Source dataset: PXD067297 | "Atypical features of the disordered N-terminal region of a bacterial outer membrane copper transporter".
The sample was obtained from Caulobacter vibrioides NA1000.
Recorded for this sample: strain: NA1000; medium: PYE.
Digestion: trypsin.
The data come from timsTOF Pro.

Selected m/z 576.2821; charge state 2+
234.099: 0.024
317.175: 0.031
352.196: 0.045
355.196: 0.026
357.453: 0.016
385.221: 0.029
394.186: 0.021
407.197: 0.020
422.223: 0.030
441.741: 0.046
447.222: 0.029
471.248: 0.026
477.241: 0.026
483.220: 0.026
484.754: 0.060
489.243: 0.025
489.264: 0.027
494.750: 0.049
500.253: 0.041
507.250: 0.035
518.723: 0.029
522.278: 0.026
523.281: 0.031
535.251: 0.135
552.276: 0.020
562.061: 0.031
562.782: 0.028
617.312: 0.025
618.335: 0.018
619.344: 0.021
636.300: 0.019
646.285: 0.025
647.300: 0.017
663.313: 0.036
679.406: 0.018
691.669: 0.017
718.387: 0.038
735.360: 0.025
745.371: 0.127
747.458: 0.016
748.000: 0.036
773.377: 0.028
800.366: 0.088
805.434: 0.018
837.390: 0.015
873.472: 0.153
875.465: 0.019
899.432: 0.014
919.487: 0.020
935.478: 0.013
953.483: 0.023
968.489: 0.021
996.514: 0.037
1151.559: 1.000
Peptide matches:
  YDKGAQHPVH [0.99]
PTMs: none
Elemental formula: C51H74N16O15
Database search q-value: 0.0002
Protein: Protease II PtrB (ptrB, A0A0H3C724)
Location: 136-145
Specificity: one end was not made by the enzyme
Stretches of unproven order: G4-A5, P8-H10
Annotated peaks:
ion	m/z
y3	352.196
y4	489.264
y5	617.312
y7	745.371
y8	873.472
y9++	494.750
b3	407.197
b5	535.251
b6	663.313
b7	800.366
y4-H2O	471.248
b6-NH3	646.285
p	1151.559
KGAQ internal	385.221
GAQH internal	394.186